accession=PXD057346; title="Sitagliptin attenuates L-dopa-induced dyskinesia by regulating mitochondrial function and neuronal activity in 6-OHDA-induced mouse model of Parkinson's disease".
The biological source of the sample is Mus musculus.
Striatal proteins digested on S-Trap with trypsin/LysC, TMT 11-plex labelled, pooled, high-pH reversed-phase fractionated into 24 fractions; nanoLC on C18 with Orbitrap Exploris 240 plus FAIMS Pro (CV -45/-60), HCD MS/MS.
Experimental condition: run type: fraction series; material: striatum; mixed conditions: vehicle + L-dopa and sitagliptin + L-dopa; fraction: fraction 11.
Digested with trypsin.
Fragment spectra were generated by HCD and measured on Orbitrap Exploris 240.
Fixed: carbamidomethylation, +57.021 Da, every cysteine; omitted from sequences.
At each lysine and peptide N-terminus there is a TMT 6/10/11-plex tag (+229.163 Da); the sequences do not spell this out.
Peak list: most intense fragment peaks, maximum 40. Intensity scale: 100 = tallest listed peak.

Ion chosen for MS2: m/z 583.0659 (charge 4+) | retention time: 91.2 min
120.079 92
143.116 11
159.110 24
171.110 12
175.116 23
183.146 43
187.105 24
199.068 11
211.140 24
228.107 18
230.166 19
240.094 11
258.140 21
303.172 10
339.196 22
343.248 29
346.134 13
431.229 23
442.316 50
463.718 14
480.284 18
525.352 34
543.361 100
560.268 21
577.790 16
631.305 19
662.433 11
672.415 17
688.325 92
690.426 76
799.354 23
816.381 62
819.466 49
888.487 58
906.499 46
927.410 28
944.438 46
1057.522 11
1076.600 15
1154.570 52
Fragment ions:
543.361 → b3+
120.079 → F immonium
688.325 → y6+
690.426 → b4+
816.381 → y7+
888.487 → b6-H2O+
1154.570 → y10+
442.316 → b2+
819.466 → b5+
906.499 → b6+
944.438 → y8+
183.146 → int PL-CO
525.352 → b3-H2O+
343.248 → b1+
927.410 → y8-NH3+
211.140 → int PL
159.110 → int SV-CO
187.105 → int SV
799.354 → y7-NH3+
175.116 → y1+
431.229 → y3+
339.196 → int PLQ
258.140 → int SVA
560.268 → y4+
230.166 → cleaved tag
631.305 → y5+
672.415 → b4-H2O+
577.790 → y10++
1076.600 → b8+
463.718 → y8-H2O++
171.110 → int VA
143.116 → int VA-CO
1057.522 → y9+
662.433 → a4+
303.172 → y2+
Possible sequences: {"LVTFESVAVPLQQGAEQQR": "99%"}
Mods: only the fixed ones | Molecular formula: C100[13C]4H170N27[15N]O32 | Precursor mass error: -12.7 ppm | Share of listed intensity explained: 95% | Cleavages seen: 17 of 18 | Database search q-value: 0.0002 | From protein: Protein transport protein Sec31A (Sec31a, Q3UPL0) | Taxon: Mus musculus | Measured neutral mass: 2328.234 Da | Order not shown by the fragments: V7-A8